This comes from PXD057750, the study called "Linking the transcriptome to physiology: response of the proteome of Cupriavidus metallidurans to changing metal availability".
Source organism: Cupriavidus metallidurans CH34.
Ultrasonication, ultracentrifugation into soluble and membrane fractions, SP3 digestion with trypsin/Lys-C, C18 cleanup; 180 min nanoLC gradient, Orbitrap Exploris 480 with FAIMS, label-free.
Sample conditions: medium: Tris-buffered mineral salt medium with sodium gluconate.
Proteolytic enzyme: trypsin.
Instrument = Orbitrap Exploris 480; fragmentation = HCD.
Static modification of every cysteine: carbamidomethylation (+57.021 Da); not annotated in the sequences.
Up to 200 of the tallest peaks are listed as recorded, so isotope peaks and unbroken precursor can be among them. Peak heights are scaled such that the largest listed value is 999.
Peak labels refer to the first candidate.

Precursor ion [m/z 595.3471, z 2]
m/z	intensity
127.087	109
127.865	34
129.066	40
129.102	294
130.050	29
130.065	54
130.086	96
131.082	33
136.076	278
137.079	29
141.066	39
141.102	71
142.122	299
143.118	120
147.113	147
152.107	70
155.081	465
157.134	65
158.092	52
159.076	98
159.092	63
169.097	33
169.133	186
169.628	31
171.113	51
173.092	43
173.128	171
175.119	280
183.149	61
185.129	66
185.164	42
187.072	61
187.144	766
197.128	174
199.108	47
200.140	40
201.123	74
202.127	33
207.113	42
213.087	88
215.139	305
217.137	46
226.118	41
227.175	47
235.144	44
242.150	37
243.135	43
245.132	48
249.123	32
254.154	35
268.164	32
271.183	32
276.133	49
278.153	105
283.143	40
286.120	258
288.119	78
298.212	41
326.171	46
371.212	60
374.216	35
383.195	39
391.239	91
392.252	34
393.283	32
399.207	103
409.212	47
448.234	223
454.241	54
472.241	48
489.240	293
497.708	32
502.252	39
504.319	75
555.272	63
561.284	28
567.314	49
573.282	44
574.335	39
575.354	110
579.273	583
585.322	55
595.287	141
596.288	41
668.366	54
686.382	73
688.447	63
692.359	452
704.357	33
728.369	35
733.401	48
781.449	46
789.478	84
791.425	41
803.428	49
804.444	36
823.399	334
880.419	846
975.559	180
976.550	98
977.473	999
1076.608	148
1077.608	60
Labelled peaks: [(147.113, "y1+"), (278.153, "y2+"), (391.239, "y3+"), (504.319, "y4+"), (575.354, "y5+"), (688.447, "y6+"), (789.478, "y7+"), (975.559, "y9+"), (1076.608, "y10+"), (215.139, "b2+"), (502.252, "b5+"), (686.382, "b7+"), (129.102, "y1-H2O+"), (130.086, "y1-NH3+"), (374.216, "y3-NH3+"), (197.128, "b2-H2O+"), (254.154, "b3-H2O+"), (383.195, "b4-H2O+"), (668.366, "b7-H2O+"), (781.449, "b8-H2O+"), (187.144, "a2+"), (288.119, "int. TGE"), (298.212, "int. LAL"), (1077.608, "y10+ iso1")]
Interpretation: ITGETLALLMK
Probability correct: 0.99
Lower-ranked matches: nothing close
Elemental formula: C53H96N12O16S
Matched intensity: 26%
Backbone bonds with an ion: 9 of 10
Source protein: Glucose-6-phosphate isomerase (pgi, Q1LM68)
Position in protein: 55-65
Observed mass: 1188.680 Da
Further peaks fit a co-eluting peptide: ITPGMLMAAMR, charge 2, m/z 596.31; its peaks: y1+ 175.119, y4+ 448.234, y5+ 579.273, y6+ 692.359, y7+ 823.399, y8+ 880.419, y9+ 977.473